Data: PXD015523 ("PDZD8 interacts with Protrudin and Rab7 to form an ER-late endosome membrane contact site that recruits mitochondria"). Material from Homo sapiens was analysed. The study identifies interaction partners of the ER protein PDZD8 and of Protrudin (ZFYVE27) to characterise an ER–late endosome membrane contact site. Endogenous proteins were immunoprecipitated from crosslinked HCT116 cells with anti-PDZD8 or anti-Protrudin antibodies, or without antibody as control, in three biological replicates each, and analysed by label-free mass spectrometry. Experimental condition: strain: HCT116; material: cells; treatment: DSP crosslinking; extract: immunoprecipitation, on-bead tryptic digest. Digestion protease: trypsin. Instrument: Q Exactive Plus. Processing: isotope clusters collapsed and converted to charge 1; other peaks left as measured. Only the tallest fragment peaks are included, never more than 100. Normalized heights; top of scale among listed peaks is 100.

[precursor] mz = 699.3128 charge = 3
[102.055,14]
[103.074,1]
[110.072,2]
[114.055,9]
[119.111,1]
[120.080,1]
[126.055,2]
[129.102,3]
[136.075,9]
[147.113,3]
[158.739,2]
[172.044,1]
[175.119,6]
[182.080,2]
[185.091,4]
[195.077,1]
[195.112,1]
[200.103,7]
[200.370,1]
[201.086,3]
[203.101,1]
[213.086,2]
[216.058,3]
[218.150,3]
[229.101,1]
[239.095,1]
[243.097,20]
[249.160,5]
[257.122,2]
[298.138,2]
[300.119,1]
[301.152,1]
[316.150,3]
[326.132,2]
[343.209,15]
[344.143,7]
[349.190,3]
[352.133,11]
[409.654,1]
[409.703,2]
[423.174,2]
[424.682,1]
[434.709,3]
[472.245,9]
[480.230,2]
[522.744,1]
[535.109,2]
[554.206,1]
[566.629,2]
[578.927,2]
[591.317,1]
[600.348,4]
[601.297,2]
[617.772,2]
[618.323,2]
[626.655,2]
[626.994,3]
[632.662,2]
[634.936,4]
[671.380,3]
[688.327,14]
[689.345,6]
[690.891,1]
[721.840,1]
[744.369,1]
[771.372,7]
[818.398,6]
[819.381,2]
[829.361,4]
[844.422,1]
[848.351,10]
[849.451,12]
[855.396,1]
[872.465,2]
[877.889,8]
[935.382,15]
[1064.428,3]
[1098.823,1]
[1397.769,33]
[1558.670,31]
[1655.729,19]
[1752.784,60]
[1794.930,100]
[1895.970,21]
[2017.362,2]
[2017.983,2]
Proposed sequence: [Acetyl]-AETPPPPTAGAESC[Carbamidomethyl]SEEPAR, probability 99%
Elemental formula: C86H134N24O35S
Calculated mass: 2094.9164 Da
Matched intensity: 43%
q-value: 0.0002
Protein: Isoform 2 of Protein RUFY3 (RUFY3, Q7L099-2)
Position in protein: 2-21
Taxon: Homo sapiens
Stretches of unproven order: P6-A11, P18-A19
Annotation: 1752.78 y17; 1558.67 y15; 243.10 b2; 1655.73 y16; 343.21 y3; 935.38 y8; 688.33 y6; 102.06 imm(E); 848.35 y7; 114.06 b1; 472.25 y4; 344.14 b3; 200.10 int. AGA; 175.12 y1; 316.15 a3; 1064.43 y9; 298.14 int. EPA; 601.30 y5; 326.13 b3-H2O; 424.68 y7++; 301.15 y5++